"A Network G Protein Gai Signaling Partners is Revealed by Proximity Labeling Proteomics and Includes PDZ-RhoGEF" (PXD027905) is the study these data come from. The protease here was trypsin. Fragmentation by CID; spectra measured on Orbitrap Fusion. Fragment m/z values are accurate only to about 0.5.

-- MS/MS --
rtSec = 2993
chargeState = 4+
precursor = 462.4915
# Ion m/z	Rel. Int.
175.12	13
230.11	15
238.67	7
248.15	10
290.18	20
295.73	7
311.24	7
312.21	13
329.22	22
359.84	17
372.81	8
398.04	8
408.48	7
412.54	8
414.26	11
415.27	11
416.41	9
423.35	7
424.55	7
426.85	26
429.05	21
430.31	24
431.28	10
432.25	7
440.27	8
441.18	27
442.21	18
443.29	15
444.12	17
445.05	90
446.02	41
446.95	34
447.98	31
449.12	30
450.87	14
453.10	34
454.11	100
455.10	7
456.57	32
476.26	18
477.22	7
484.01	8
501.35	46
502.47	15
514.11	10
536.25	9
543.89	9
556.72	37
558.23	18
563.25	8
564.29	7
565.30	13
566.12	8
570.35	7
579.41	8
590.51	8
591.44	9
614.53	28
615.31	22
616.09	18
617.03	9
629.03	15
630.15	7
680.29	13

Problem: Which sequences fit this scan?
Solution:
1. [TMT6plex]-VFNQQAHLAC[Carbamidomethyl]HHR | very strong

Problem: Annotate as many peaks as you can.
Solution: 501.35 -> y(8)^2; 329.22 -> b(1); 476.26 -> b(2); 565.30 -> y(9)^2; 680.29 -> y(5); 175.12 -> y(1); 312.21 -> y(2); 590.51 -> b(3); 477.22 -> b(2) iso1